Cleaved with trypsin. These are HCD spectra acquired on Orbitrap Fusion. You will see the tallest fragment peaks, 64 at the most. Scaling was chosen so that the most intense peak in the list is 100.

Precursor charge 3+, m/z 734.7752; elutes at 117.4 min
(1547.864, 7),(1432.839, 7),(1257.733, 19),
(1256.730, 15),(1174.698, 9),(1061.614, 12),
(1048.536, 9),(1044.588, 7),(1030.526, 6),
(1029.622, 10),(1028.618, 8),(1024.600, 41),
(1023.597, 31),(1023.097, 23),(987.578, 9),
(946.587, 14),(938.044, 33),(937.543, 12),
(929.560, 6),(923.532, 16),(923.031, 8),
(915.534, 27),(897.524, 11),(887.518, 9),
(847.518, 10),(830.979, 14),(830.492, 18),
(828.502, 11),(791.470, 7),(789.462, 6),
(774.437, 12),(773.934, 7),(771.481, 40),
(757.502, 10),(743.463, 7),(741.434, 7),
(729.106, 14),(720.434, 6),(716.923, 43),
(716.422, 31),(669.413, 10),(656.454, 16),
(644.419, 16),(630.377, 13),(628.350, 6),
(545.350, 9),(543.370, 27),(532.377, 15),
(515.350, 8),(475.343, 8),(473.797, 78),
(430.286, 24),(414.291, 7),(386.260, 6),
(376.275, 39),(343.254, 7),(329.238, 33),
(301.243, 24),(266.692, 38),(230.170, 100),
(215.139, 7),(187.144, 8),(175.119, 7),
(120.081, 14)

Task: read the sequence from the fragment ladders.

For precursor m/z 734.7752 and charge 3+: neutral mass 2201.304 Da.

y ladder (C-terminus first), start = water + proton (19.018):
y1 376.275: +357.257 = K(+229.16)
y2 532.377: +156.102 = R
y? 847.518: +315.141 = a gap that may be E + W (this step gives no order)
y? 946.587: +99.069 = V
y? 1061.614: +115.027 = D
y? 1174.698: +113.084 = L/I
Last y ion to MH+: 1027.61 = an unassigned stretch

b series, N-terminal residue first, counted from a proton (1.007):
b1 329.238: +328.231 = V with the terminal +229.16
b2 430.286: +101.048 = T
b3 543.370: +113.084 = L/I
b4 656.454: +113.084 = L/I
b5 771.481: +115.027 = D
b6 828.502: +57.021 = G
b7 915.534: +87.032 = S
b8 1028.618: +113.084 = L/I
b10 1256.730: +228.112 = a gap that may be D + L/I, or E + V, or M + P (this step gives no order)

From these steps alone: (tmt)-VTLLDGSLLDV<315.141>RK(tmt). Each L may be isoleucine.

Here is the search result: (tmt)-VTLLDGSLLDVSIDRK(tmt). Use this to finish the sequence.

315.141 = SID (calculated 315.143)
Whole peptide: calculated 2201.304 Da, measured 2201.304.

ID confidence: confident
Fragment matches: 376.28 y1 | 532.38 y2 | 266.69 y2++ | 847.52 y5 | 946.59 y6 | 473.80 y6++ | 1061.61 y7 | 1174.70 y8 | 716.42 y11++ | 773.93 y12++ | 937.54 y15++ | 329.24 b1 | 430.29 b2 | 543.37 b3 | 656.45 b4 | 771.48 b5 | 828.50 b6 | 915.53 b7 | 1028.62 b8 | 1256.73 b10 | 515.35 y2-NH3 | 630.38 y3-NH3 | 743.46 y4-NH3 | 929.56 y6-NH3 | 1044.59 y7-NH3 | 897.52 b7-H2O | 301.24 a1 | 729.11 prec-NH3+++ | 187.14 int TL-CO | 215.14 int TL | 230.17 intact tag | 716.92 y11++ isotope | 774.44 y12++ isotope | 1029.62 b8 isotope | 1257.73 b10 isotope